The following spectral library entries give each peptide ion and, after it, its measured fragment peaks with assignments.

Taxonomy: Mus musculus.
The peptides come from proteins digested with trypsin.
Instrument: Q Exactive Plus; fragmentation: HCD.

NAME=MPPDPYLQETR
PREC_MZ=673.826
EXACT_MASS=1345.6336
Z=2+
M/Z|Abundance|assignment
100.720|0.05|
101.071|0.05|imm(Q)
102.055|0.03|imm(E)
104.053|0.39|imm(M)
110.071|0.08|
120.081|0.06|
129.102|0.12|
130.086|0.05|
136.075|0.12|imm(Y)
147.112|0.07|
157.133|0.15|
158.092|0.05|y1-NH3
175.119|0.33|y1
181.097|0.10|
185.092|0.07|int PD-CO
185.128|0.29|
187.108|0.04|
187.144|0.08|
200.102|0.06|
201.105|0.23|a2
213.086|0.09|int PD
229.099|0.10|b2
242.150|0.04|int LQ
253.190|0.03|
256.165|0.06|
271.176|0.09|
276.166|0.10|y2
298.212|0.17|
299.208|0.04|
310.139|0.17|int PPD
316.150|0.08|
326.151|0.03|b3
327.202|0.09|
342.212|0.08|
369.250|0.06|
387.187|0.15|
440.286|0.03|
453.736|0.13|y7(2+)
472.323|1.00|
500.268|0.03|
530.304|0.09|
533.271|0.04|y4
559.775|0.07|y9(2+)
608.302|0.56|y10(2+)
617.336|0.22|
646.353|0.08|y5
656.372|0.03|
657.355|0.06|
780.398|0.33|
809.415|0.04|y6
890.443|0.03|
891.426|0.06|
906.465|0.87|y7
908.457|0.32|
939.372|0.04|
940.437|0.03|
979.493|0.34|
1021.489|0.08|y8
1033.512|0.04|
1050.531|0.36|
1118.545|0.51|y9
1132.593|0.03|
1163.625|0.06|
1215.594|0.05|y10
END
Assignment confidence: 99%

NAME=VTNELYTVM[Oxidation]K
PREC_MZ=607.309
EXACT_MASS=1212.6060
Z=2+
M/Z|Abundance|assignment
84.045|0.31|imm(E-H2O)
84.081|0.43|imm(K-NH3)
86.097|0.71|imm(L/I)
87.056|0.19|imm(N)
88.040|0.09|
101.071|0.25|
102.055|0.18|imm(E)
104.053|0.11|imm(M)
110.071|0.32|
120.081|0.34|
128.107|0.24|
129.102|0.69|y1-H2O
130.086|0.21|y1-NH3
136.075|0.59|imm(Y)
141.102|0.18|
147.112|0.32|y1
167.056|0.09|
169.097|0.14|
171.076|0.09|
173.128|0.54|a2
175.119|0.45|
183.112|0.14|b2-H2O
185.091|0.14|
189.086|0.14|
199.071|0.10|
200.139|0.10|
201.123|0.34|b2
216.097|0.30|
221.085|0.10|
225.042|0.26|
226.081|0.15|
230.149|0.09|y2-CH4SO
239.094|0.31|
244.092|0.21|
284.162|0.09|
294.147|0.38|y2
299.061|0.15|
302.153|0.09|
315.165|0.09|b3
345.140|0.16|int TNE
357.176|0.15|int NEL
393.217|0.16|y3
430.267|0.10|y4-CH4SO
474.233|0.42|
494.264|0.35|y4
522.760|1.00|
593.329|0.20|y5-CH4SO
603.291|0.13|
636.362|0.12|
657.326|0.44|y5
706.413|0.15|y6-CH4SO
754.341|0.11|
770.410|0.26|y6
797.936|0.11|
818.406|0.12|
835.455|0.10|y7-CH4SO
846.385|0.12|
850.395|0.12|
899.451|0.13|y7
947.460|0.28|
949.494|0.20|y8-CH4SO
1013.492|0.16|y8
1044.507|0.12|
1114.540|0.09|y9
END
Assignment confidence: 99%

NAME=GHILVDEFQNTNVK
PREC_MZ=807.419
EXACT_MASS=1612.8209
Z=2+
M/Z|Abundance|assignment
120.081|0.07|imm(F)
122.071|0.06|
129.102|0.12|y1-H2O
130.086|0.05|y1-NH3
136.076|0.07|
147.112|0.09|y1
150.066|0.02|
167.092|0.12|a2
173.128|0.09|
175.119|0.07|
178.061|0.15|
187.143|0.02|
195.087|1.00|b2
201.123|0.07|
215.138|0.02|
216.097|0.08|int NT
223.155|0.02|int HI-CO
227.174|0.02|int IL
228.134|0.02|
242.149|0.03|
246.180|0.02|y2
249.159|0.05|
251.149|0.03|int HI
259.092|0.02|
277.154|0.06|
280.176|0.04|a3
290.161|0.05|b3-H2O
308.171|0.68|b3
329.183|0.02|
360.224|0.04|y3
392.228|0.02|
393.260|0.04|a4
398.202|0.02|
407.238|0.03|
421.255|0.19|b4
461.269|0.07|y4
492.327|0.03|a5
520.323|0.07|b5
575.315|0.07|y5
586.291|0.04|
635.353|0.02|b6
703.377|0.05|y6
764.384|0.04|b7
790.391|0.02|
828.455|0.33|
850.453|0.07|y7
927.523|0.06|
928.538|0.02|
948.411|0.02|
949.362|0.06|
979.478|0.08|y8
1039.511|0.02|b9
1047.477|0.02|
1055.582|0.04|
1077.431|0.06|
1094.510|0.17|y9
1112.484|0.02|
1156.630|0.04|
1190.523|0.02|
1193.574|0.16|y10
1285.672|0.03|
1289.641|0.04|y11-NH3
1306.660|0.22|y11
1419.753|0.11|y12
END
Assignment confidence: 99%